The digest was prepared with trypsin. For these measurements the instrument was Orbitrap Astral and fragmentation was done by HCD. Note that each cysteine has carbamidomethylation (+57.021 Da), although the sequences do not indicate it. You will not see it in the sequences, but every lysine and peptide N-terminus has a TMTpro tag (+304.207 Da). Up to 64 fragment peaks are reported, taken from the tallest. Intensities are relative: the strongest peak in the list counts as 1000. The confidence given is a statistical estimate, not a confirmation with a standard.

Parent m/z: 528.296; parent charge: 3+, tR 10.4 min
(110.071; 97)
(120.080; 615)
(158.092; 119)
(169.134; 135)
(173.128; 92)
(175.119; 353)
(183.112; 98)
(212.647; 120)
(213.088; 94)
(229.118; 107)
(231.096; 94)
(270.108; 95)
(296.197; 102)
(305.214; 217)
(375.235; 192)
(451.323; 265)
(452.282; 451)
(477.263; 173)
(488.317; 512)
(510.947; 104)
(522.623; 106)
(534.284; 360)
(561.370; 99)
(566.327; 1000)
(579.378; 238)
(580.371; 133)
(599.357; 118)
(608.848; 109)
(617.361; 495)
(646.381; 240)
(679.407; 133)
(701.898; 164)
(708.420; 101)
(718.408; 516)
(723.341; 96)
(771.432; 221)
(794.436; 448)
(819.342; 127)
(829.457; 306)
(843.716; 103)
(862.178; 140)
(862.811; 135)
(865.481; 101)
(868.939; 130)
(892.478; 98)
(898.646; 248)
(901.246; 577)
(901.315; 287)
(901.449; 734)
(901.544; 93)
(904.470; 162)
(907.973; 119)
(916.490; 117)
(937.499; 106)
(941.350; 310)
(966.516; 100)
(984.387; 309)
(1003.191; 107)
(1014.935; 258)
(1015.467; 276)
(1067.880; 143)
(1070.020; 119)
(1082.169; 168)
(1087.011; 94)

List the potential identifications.
FNLDATELSIR
Match confidence: almost certain

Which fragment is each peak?
175.119 y1
375.235 y3
488.317 y4
617.361 y5
718.408 y6
904.470 y8
452.282 b1
566.327 b2
679.407 b3
794.436 b4
865.481 b5
966.516 b6
158.092 y1-NH3
599.357 y5-H2O
771.432 y7-H2O
522.623 p-NH3³⁺
213.088 int TE-H2O
229.118 int LD
231.096 int TE
120.080 immonium F
305.214 intact tag

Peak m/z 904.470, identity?
m/z 904.470 represents y8, namely the last 8 residues (DATELSIR), charge 1+.

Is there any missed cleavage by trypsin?
Missed sites: 0.

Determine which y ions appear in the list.
y1, y3, y4, y5, y6 and y8.

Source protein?
Syntaxin-6 (STX6, O43752), residues 78 to 88.